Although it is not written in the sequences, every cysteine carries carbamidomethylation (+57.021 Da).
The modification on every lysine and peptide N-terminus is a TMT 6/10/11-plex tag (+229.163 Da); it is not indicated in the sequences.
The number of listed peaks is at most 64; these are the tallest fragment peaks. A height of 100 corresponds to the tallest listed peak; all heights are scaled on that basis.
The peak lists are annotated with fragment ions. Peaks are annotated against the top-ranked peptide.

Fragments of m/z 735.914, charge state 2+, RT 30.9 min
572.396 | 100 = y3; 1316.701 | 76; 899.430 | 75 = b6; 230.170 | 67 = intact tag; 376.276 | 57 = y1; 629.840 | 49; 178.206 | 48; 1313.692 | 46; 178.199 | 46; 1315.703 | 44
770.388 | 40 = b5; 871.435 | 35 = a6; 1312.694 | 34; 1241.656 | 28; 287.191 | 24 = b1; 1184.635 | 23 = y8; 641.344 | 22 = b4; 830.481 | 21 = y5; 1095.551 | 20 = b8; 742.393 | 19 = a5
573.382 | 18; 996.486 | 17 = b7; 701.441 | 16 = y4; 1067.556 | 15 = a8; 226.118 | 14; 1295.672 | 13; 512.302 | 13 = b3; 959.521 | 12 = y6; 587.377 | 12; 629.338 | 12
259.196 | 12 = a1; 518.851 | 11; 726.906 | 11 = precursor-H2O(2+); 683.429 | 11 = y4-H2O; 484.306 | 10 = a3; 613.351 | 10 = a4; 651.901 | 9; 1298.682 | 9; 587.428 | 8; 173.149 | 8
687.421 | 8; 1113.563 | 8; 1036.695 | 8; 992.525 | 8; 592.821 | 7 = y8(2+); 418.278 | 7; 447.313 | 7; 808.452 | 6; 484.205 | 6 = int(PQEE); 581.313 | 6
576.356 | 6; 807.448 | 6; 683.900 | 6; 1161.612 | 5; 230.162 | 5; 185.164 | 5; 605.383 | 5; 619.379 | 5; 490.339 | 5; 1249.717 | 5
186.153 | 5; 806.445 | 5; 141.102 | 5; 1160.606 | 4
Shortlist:
* GPQEEEPVK (confidence 99%)
Formula: C59[13C]8H109N13[15N]2O21
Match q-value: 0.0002
Source protein: SWI/SNF-related matrix-associated actin-dependent regulator of chromatin subfamily E member 1-related (Hmg20b, Q9Z104)
Position in protein: 44-52
Species: Mus musculus
Precursor neutral mass: 1469.813 Da

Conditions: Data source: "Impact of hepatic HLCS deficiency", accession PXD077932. The sample originates from Mus musculus. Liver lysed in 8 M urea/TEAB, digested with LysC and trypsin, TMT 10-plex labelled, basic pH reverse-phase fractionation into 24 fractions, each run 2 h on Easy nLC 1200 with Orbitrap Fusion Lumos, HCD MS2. Conditions of this sample: run type: fraction series; material: liver; genotype: Hlcs floxed; time: 24 h fasted; tmt mix: eGFP-injected control and iCre-injected Hlcs liver knockout; fraction: 10. For digestion, trypsin was used. Fragmentation by HCD; spectra measured on Orbitrap Fusion Lumos.